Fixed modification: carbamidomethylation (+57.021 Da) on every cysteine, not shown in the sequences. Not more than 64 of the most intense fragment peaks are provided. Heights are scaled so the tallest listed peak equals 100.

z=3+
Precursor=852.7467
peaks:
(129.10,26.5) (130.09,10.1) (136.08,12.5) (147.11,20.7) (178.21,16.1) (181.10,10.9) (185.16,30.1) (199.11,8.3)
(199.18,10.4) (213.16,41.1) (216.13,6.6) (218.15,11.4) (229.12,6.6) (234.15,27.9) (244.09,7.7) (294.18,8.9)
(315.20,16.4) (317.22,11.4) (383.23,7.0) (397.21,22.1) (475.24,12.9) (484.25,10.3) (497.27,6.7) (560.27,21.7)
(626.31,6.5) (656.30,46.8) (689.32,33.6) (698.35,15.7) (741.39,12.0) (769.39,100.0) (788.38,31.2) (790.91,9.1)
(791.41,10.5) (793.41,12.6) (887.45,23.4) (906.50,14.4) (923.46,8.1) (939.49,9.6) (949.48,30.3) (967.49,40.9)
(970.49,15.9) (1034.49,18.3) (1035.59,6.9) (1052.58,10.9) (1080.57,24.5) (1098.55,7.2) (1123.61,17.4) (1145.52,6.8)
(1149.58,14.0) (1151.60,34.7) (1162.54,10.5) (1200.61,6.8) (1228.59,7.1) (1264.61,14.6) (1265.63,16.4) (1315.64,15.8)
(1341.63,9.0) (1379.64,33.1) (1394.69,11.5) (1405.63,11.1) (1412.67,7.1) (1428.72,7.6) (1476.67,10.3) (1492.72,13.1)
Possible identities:
1. APSRDEIPTLANEQM[+15.9949]VVEYYSK, secure, 99%
Chemical formula: C111H174N28O39S; Error: -1.2 ppm; Share of listed intensity explained: 68%; Bonds covered: 14 of 21; Neutral mass: 2555.218 Da; Order taken from the database: A1-E6, P8-T9, N12-E13
Identified fragments: 129.10 [y(1)-H2O], 130.09 [y(1)-NH3], 136.08 [imm(Y)], 147.11 [y(1)], 199.11 [y(3) 2+], 216.13 [y(2)-H2O], 229.12 [int(VE)], 234.15 [y(2)], 244.09 [int(NE)], 383.23 [int(PTLA)], 397.21 [y(3)], 475.24 [b(9)-H2O 2+], 484.25 [b(9) 2+], 497.27 [int(PTLAN)], 560.27 [y(4)], 626.31 [int(PTLANE)], 656.30 [b(6)], 689.32 [y(5)], 698.35 [int(PSRDEI)], 741.39 [a(7)], 769.39 [b(7)], 788.38 [y(6)], 887.45 [y(7)], 939.49 [a(9)], 949.48 [b(9)-H2O], 967.49 [b(9)], 970.49 [y(8)-CH4SO], 1034.49 [y(8)], 1052.58 [a(10)], 1080.57 [b(10)], 1098.55 [y(9)-CH4SO], 1123.61 [a(11)], 1145.52 [y(9)-NH3], 1151.60 [b(11)], 1162.54 [y(9)], 1341.63 [y(11)-CH4SO], 1394.69 [b(13)], 1405.63 [y(11)], 1412.67 [y(12)-CH4SO], 1476.67 [y(12)]

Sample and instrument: The sample was obtained from Borreliella burgdorferi. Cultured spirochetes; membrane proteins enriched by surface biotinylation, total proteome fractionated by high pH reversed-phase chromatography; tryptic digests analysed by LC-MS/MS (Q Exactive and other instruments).